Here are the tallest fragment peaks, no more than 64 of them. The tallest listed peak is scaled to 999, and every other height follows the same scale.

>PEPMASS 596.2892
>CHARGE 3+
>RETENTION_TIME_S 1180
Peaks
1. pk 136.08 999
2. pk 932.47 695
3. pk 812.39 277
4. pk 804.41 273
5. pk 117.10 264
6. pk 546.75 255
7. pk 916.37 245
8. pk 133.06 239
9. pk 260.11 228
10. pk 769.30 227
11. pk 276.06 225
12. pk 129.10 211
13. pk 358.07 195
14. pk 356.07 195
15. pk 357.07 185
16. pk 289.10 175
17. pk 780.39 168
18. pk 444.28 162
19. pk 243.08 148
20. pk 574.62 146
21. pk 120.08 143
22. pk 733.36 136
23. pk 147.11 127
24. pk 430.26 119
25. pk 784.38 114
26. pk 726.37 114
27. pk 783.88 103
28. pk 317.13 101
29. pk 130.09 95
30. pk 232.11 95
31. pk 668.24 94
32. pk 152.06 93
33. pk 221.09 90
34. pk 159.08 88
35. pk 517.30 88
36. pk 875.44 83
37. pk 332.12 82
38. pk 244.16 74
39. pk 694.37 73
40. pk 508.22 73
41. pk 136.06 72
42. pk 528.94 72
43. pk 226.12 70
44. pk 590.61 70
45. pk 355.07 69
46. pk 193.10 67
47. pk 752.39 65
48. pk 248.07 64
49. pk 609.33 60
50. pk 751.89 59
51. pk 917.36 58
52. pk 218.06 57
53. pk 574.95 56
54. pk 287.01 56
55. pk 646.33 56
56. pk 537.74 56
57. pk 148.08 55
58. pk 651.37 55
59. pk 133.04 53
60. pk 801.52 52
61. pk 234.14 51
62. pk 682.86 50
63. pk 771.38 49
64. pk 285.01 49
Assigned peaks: 147.11 [y1 +K] | 234.14 [y2 +S] | 444.28 [y4 +PL] | 801.52 [y7 +KTK] | 609.33 [y11++] | 682.86 [y12++ +M(ox)] | 726.37 [y13++ +S] | 783.88 [y14++ +D] | 812.39 [y15++ +G] | 221.09 [b2 +YG] | 129.10 [y1-H2O] | 130.09 [y1-NH3] | 694.37 [y13-CH4SO++] | 751.89 [y14-CH4SO++] | 780.39 [y15-CH4SO++] | 193.10 [a2] | 590.61 [precursor-NH3+++] | 136.08 [imm. Y] | 752.39 [y14-CH4SO++ M+1] | 784.38 [y14++ M+1]
Best candidate: YGDSM(ox)TEADKTKPLSK, 99%
Mods: oxidation on M5
Elemental formula: C75H123N19O29S
Mass error: +0.2 ppm
Explained intensity: 34%
Cleavages seen: 9 of 15
Protein match: Protein piccolo (PCLO, Q9Y6V0)
Location: 3497-3512
Residues whose order the peaks leave open: T6-D9, K10-K12, P13-L14

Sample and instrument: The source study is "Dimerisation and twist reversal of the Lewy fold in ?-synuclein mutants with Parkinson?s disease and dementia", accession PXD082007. Organism(s): Homo sapiens. Sarkosyl-insoluble pellets dissolved in hexafluoroisopropanol, dried, reduced/alkylated in urea, digested with Lys-C then trypsin, desalted on C18/Poros R3 stage tips; label-free LC-MS/MS on Q Exactive Plus Orbitrap. Conditions of this sample: material: brain; extract: sarkosyl-insoluble fraction; method: label-free LC-MS/MS, Q Exactive Plus. Protease for the digest: trypsin. Fragmentation was done with HCD.